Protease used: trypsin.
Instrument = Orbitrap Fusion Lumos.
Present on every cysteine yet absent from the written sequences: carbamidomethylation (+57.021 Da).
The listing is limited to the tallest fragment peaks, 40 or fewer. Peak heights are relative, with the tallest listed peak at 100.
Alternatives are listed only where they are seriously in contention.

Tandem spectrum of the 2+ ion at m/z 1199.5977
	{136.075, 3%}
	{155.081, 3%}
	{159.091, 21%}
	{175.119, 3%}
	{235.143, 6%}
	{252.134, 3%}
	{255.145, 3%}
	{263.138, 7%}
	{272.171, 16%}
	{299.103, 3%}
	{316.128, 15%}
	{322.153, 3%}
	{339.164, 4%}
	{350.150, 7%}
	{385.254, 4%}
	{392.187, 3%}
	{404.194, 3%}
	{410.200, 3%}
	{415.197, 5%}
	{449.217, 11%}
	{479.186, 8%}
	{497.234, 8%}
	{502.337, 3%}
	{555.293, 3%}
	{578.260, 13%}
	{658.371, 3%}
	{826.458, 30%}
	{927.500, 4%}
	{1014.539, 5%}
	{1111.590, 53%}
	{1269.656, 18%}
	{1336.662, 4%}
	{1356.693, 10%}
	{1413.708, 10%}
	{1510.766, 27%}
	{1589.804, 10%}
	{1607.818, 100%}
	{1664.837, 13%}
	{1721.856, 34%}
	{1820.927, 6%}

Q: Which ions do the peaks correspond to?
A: y1 at 175.119; y2 at 272.171; y3 at 385.254; y5 at 658.371; y7 at 826.458; y8 at 927.500; y9 at 1014.539; y10 at 1111.590; y12 at 1269.656; y13 at 1356.693; y14 at 1413.708; y15 at 1510.766; y16 at 1607.818; y17 at 1664.837; y18 at 1721.856; y19 at 1820.927; b2 at 263.138; b3 at 449.217; b4 at 578.260; y2-NH3 at 255.145; y16-H2O at 1589.804; a2 at 235.143; internal GP at 155.081; internal GPP at 252.134; internal WE at 316.128; internal YW-CO at 322.153; internal PPGS at 339.164; internal YW at 350.150; internal PPGSA at 410.200; internal WEV at 415.197; internal PPGSAS at 497.234; internal PACLL at 555.293; immonium Y at 136.075; immonium W at 159.091

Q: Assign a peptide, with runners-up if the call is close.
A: VYWEVGGPPGSASPSTPACLLPR, almost certain, 99%

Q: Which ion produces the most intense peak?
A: It is y16 at m/z 1607.818: the last 16 residues (PPGSASPSTPACLLPR), charge 1+.

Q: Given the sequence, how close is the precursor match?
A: Calc. m/z 1199.5966, error +0.9 ppm.